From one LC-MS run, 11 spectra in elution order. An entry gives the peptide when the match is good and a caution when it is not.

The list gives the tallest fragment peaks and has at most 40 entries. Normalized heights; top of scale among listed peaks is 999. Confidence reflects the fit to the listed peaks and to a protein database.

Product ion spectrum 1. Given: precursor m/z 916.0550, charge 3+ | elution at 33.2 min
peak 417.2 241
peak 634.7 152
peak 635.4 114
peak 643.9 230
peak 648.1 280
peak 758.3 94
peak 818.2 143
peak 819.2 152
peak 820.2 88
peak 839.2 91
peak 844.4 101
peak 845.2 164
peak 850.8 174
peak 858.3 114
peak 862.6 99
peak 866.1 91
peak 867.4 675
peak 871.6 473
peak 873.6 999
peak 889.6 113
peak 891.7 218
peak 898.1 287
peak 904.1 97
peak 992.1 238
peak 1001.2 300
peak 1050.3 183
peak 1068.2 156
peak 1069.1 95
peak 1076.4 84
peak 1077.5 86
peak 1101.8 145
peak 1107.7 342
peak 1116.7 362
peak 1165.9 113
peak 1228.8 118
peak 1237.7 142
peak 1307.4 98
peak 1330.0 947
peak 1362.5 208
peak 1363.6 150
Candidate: [TMT6plex]-SESDGNPTTEDESSRS[Phospho]PEDLER - uncertain; else [TMT6plex]-SESDGNPTTEDES[Phospho]SRSPEDLER - outside chance; else [TMT6plex]-SESDGNPTTEDESS[Phospho]RSPEDLER - outside chance
Measured neutral mass: 2745.143 Da
Fragment ions, assuming the first: 417.2 is y(3)+; 758.3 is y(6)+; 1050.3 is y(18)++; 648.1 is b(4)+; 819.2 is b(6)+; 1362.5 is b(11)+; 1165.9 is b(19)++; 643.9 is y(11)-H3PO4++; 867.4 is y(15)-H3PO4++; 1001.2 is y(18)-H3PO4++; 1101.8 is y(20)-H3PO4++; 1116.7 is b(19)-H3PO4++; 1237.7 is b(21)-H3PO4++; 1107.7 is y(19)++ or b(18)++; 820.2 is b(6)+ isotope; 1363.6 is b(11)+ isotope

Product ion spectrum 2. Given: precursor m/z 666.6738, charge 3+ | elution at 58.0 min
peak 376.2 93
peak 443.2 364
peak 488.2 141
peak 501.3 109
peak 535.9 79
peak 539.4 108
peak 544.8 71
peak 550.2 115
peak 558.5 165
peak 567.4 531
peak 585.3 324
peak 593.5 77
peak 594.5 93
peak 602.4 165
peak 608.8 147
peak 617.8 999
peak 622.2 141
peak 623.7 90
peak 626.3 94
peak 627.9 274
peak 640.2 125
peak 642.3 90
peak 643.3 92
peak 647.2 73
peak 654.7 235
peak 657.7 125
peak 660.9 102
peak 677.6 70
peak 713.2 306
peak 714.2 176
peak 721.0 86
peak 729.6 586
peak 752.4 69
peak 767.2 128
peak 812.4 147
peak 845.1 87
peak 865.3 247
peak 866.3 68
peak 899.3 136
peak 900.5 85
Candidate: [TMT6plex]-SGS[Phospho]PNLPHSVSSYK[TMT6plex] - probable; else [TMT6plex]-S[Phospho]GSPNLPHSVSSYK[TMT6plex] - outside chance
Matched intensity: 54%; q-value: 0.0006; Measured neutral mass: 1997.000 Da
Fragment ions, assuming the first: 376.2 is y(1)+; 539.4 is y(2)+; 626.3 is y(3)+; 713.2 is y(4)+; 812.4 is y(5)+; 899.3 is y(6)+; 567.4 is y(8)++; 623.7 is y(9)++; 729.6 is y(11)++; 752.4 is b(5)+; 865.3 is b(6)+; 550.2 is b(8)++; 593.5 is b(9)++; 643.3 is b(10)++; 443.2 is b(3)-H3PO4+; 767.2 is b(6)-H3PO4+; 501.3 is b(8)-H3PO4++; 544.8 is b(9)-H3PO4++; 594.5 is b(10)-H3PO4++; 660.9 is parent-H2O+++; 714.2 is y(4)+ isotope; 866.3 is b(6)+ isotope; 900.5 is y(6)+ isotope

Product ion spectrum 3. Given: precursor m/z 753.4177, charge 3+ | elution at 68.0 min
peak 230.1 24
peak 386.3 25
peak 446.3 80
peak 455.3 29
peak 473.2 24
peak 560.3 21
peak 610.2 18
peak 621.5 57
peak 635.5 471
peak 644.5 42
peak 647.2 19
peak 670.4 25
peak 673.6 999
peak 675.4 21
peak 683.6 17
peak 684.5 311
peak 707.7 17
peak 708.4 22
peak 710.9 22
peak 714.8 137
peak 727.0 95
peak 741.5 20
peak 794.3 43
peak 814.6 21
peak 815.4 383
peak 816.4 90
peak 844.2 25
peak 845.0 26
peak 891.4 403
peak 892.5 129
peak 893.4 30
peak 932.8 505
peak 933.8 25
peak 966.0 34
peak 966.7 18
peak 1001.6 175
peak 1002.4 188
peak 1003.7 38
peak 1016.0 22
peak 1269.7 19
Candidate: [TMT6plex]-GSVSSVS[Phospho]PK[TMT6plex]PPSSFK[TMT6plex] - probable; else [TMT6plex]-GSVSS[Phospho]VSPK[TMT6plex]PPSSFK[TMT6plex] - outside chance
Matched intensity: 65%; Measured neutral mass: 2257.231 Da
Fragment ions, assuming the first: 794.3 is y(5)+; 891.4 is y(6)+; 446.3 is y(6)++; 673.6 is y(8)++; 473.2 is b(3)+; 560.3 is b(4)+; 684.5 is b(9)++; 455.3 is b(3)-H2O+; 815.4 is b(7)-H3PO4+; 1269.7 is b(9)-H3PO4+; 635.5 is b(9)-H3PO4++; 675.4 is b(9)-H2O++; 816.4 is b(7)-H3PO4+ isotope; 892.5 is y(6)+ isotope

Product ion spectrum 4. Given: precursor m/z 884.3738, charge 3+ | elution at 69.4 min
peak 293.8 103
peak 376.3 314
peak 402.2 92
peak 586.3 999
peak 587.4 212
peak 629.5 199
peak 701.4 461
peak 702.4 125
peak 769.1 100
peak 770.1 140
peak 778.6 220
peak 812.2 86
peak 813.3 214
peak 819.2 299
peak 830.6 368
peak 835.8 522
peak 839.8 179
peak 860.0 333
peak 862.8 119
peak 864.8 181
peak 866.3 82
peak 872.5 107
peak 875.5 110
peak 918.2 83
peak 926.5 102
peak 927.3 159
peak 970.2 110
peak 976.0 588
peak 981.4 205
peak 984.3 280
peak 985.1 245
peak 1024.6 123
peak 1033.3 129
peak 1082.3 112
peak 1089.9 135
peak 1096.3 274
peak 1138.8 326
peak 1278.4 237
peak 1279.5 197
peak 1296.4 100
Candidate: [TMT6plex]-GDPDS[Phospho]EADSIDS[Phospho]DQEDPLK[TMT6plex] - probable; else [TMT6plex]-GDPDS[Phospho]EADS[Phospho]IDSDQEDPLK[TMT6plex] - outside chance
Matched intensity: 64%; Measured neutral mass: 2650.100 Da
Fragment ions, assuming the first: 376.3 is y(1)+; 586.3 is y(3)+; 293.8 is y(3)++; 701.4 is y(4)+; 830.6 is y(5)+; 778.6 is y(11)++; 835.8 is y(12)++; 402.2 is b(2)+; 981.4 is b(7)+; 1096.3 is b(8)+; 1296.4 is b(10)+; 976.0 is b(15)++; 1082.3 is b(17)++; 1138.8 is b(18)++; 629.5 is y(9)-H3PO4++; 984.3 is b(16)-H3PO4++; 1089.9 is b(18)-H3PO4++; 1033.3 is b(16)++ or b(17)-H3PO4++; 587.4 is y(3)+ isotope; 702.4 is y(4)+ isotope

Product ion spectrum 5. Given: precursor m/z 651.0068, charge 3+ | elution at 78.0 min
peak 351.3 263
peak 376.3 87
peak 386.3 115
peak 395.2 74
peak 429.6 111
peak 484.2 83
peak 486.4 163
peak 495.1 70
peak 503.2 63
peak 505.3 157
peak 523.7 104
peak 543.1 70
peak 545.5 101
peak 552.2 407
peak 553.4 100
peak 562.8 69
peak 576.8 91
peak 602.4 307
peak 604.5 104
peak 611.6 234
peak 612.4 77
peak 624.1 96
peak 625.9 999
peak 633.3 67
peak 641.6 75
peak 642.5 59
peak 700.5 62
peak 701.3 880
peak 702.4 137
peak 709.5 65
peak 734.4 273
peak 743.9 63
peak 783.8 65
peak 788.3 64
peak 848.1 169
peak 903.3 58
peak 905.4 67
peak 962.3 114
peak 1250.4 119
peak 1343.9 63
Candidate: [TMT6plex]-SS[Phospho]PHASLGGFPVEK[TMT6plex] - probable; else [TMT6plex]-S[Phospho]SPHASLGGFPVEK[TMT6plex] - outside chance
Matched intensity: 70%; Measured neutral mass: 1949.999 Da
Fragment ions, assuming the first: 376.3 is y(1)+; 505.3 is y(2)+; 604.5 is y(3)+; 701.3 is y(4)+; 351.3 is y(4)++; 905.4 is y(6)+; 962.3 is y(7)+; 734.4 is y(12)++; 484.2 is b(2)+; 395.2 is b(5)++; 495.1 is b(7)++; 523.7 is b(8)++; 552.2 is b(9)++; 1250.4 is b(10)+; 625.9 is b(10)++; 788.3 is b(13)++; 386.3 is b(2)-H3PO4+; 486.4 is b(7)-H2O++; 503.2 is b(9)-H3PO4++; 576.8 is b(10)-H3PO4++; 702.4 is y(4)+ isotope

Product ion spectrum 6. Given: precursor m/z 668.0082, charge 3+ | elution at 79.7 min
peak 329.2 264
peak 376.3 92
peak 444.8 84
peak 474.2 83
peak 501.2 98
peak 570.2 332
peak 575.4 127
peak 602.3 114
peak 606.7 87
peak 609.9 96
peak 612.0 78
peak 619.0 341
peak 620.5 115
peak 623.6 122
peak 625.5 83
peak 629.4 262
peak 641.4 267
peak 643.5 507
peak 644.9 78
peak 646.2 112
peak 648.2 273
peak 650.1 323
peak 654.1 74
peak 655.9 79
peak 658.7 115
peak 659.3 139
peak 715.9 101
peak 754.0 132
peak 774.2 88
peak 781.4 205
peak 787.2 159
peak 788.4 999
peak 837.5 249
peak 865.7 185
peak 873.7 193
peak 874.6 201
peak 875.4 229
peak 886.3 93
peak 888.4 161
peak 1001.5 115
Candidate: [TMT6plex]-LMTAQNLVSYRS[Phospho]PGR - secure
Matched intensity: 38%; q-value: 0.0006; Measured neutral mass: 2001.003 Da
Fragment ions: 329.2 is y(3)+; 474.2 is b(2)+; 575.4 is b(3)+; 888.4 is b(6)+; 754.0 is b(11)++; 837.5 is b(12)++; 886.3 is b(13)++; 715.9 is y(13)-H3PO4++; 781.4 is y(14)-H3PO4++; 788.4 is b(12)-H3PO4++; 865.7 is b(14)-H3PO4++; 501.2 is y(8)++ or b(7)++; 1001.5 is y(8)+ or b(7)+

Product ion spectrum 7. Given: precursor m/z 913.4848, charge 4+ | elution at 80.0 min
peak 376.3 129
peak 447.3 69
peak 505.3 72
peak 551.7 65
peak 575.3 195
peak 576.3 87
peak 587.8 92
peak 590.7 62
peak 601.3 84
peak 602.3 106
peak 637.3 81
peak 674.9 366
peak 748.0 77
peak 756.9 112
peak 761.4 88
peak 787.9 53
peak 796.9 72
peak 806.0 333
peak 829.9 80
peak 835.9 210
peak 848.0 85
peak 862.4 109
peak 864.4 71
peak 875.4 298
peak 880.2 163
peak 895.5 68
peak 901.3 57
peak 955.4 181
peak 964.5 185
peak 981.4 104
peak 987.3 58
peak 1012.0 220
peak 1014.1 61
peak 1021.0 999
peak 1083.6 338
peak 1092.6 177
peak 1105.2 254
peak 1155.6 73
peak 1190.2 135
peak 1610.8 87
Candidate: [TMT6plex]-K[TMT6plex]QEGPATQVDSAVGTLPATS[Phospho]PQSTSVQAK[TMT6plex] - favoured; else [TMT6plex]-K[TMT6plex]QEGPATQVDSAVGTLPATSPQS[Phospho]TSVQAK[TMT6plex] - outside chance
Measured neutral mass: 3649.910 Da
Fragment ions, assuming the first: 376.3 is y(1)+; 447.3 is y(2)+; 575.3 is y(3)+; 761.4 is y(5)+; 587.8 is y(9)++; 1610.8 is y(13)+; 806.0 is y(13)++; 835.9 is b(12)++; 964.5 is b(15)++; 1021.0 is b(16)++; 1105.2 is b(18)++; 1155.6 is b(19)++; 864.4 is y(15)-H3PO4++; 955.4 is b(15)-H2O++; 1012.0 is b(16)-H2O++; 1190.2 is b(20)-H3PO4++; 756.9 is b(10)++ or y(13)-H3PO4++; 862.4 is y(6)+ or y(14)++; 576.3 is y(3)+ isotope

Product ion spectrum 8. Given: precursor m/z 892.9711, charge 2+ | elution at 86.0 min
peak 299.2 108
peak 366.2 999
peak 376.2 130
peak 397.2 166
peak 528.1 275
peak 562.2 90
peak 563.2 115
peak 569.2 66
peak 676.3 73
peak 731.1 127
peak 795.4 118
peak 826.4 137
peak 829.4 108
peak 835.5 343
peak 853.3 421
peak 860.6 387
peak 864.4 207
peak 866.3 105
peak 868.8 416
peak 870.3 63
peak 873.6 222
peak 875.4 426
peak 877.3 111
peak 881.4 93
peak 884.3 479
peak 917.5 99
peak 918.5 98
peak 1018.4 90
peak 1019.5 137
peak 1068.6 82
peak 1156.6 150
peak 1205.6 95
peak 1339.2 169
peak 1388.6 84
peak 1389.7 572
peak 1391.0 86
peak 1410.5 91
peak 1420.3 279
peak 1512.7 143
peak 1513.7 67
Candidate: [TMT6plex]-S[Phospho]PSSVTGNALWK[TMT6plex] - secure
Matched intensity: 22%; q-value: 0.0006; Measured neutral mass: 1783.928 Da
Fragment ions: 376.2 is y(1)+; 562.2 is y(2)+; 860.6 is y(5)+; 917.5 is y(6)+; 1018.4 is y(7)+; 1388.6 is y(11)+; 397.2 is b(1)+; 563.2 is b(3)-H2O+; 1205.6 is b(10)-H2O+; 884.3 is parent-H2O++

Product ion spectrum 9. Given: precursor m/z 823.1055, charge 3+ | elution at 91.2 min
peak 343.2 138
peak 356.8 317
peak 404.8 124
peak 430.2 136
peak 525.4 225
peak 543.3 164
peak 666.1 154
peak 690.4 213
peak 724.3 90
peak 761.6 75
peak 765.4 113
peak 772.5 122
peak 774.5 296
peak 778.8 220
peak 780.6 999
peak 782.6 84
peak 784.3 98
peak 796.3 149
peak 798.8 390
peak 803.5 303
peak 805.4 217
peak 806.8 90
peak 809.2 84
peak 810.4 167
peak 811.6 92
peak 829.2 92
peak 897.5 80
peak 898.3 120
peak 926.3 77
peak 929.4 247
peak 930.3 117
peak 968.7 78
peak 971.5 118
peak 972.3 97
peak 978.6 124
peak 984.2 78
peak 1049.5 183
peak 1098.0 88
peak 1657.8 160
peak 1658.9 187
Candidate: [TMT6plex]-LAAGHELQPLAIVDQRPSS[Phospho]R - uncertain; else [TMT6plex]-LAAGHELQPLAIVDQRPS[Phospho]SR - outside chance
Measured neutral mass: 2466.295 Da
Fragment ions, assuming the first: 810.4 is y(6)+; 343.2 is b(1)+; 404.8 is b(6)++; 1049.5 is b(8)+; 525.4 is b(8)++; 666.1 is b(11)++; 1657.8 is b(14)+; 829.2 is b(14)++; 971.5 is b(16)++; 356.8 is y(6)-H3PO4++; 926.3 is y(8)-H3PO4+; 978.6 is y(18)-H3PO4++; 1098.0 is b(19)-H3PO4++; 811.6 is y(6)+ isotope; 1658.9 is b(14)+ isotope

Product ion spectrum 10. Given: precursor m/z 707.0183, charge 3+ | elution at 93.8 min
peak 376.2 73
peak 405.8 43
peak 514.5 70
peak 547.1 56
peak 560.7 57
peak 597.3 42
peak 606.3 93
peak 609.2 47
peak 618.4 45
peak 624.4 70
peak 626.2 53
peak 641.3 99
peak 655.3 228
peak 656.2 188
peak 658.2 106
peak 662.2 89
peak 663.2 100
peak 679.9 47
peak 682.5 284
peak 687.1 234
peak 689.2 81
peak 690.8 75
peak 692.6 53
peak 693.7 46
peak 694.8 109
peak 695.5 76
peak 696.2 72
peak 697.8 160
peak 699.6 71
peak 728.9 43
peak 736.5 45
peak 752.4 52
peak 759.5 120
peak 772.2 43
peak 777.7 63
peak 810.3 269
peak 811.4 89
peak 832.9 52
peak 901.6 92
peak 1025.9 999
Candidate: [TMT6plex]-TFANFPSGS[Phospho]PVSASTLAR - favoured; else [TMT6plex]-TFANFPS[Phospho]GSPVSASTLAR - outside chance
Measured neutral mass: 2118.033 Da
Fragment ions, assuming the first: 547.1 is y(5)+; 618.4 is y(6)+; 901.6 is y(9)+; 655.3 is y(13)++; 728.9 is y(14)++; 663.2 is b(4)+; 810.3 is b(5)+; 658.2 is b(10)++; 606.3 is y(13)-H3PO4++; 679.9 is y(14)-H3PO4++; 560.7 is b(9)-H3PO4++; 609.2 is b(10)-H3PO4++; 811.4 is b(5)+ isotope

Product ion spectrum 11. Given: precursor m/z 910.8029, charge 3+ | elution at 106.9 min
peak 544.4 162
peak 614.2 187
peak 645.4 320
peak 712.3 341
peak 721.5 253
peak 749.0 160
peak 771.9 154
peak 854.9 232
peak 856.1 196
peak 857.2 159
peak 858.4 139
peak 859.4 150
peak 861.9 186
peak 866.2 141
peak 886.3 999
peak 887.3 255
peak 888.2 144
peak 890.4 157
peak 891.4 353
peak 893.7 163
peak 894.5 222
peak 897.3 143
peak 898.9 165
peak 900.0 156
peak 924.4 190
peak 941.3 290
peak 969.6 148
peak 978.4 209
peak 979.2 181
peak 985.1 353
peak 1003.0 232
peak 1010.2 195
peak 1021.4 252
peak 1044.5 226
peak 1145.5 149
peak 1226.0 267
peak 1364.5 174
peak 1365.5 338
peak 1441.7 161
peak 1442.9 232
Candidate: [TMT6plex]-LDHINFPVFEPST[Phospho]PDPAPAK[TMT6plex] - favoured; else [TMT6plex]-LDHINFPVFEPS[Phospho]TPDPAPAK[TMT6plex] - outside chance
Measured neutral mass: 2729.387 Da
Fragment ions, assuming the first: 544.4 is y(3)+; 712.3 is y(5)+; 924.4 is y(7)+; 645.4 is y(10)++; 969.6 is b(6)+; 1441.7 is b(10)+; 721.5 is b(10)++; 1010.2 is b(15)++; 854.9 is b(13)-H3PO4++

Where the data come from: Origin (species): Homo sapiens. Nuclear/cytosolic fractionation; LysC/trypsin digestion, TMT labelling and pooling, Fe-NTA phosphopeptide enrichment, high-pH reversed-phase fractionation (6 fractions); nanoLC on Accucore150 C18, Orbitrap Fusion Lumos, SPS-MS3 TMT. Sample details: strain: HEK293T; material: cells; extract: phosphopeptide enrichment (Fe-NTA); fraction: 1. The enzyme used for digestion was trypsin. Instrument = Orbitrap Fusion Lumos; fragmentation = CID. Fragment m/z values are accurate only to about 0.5.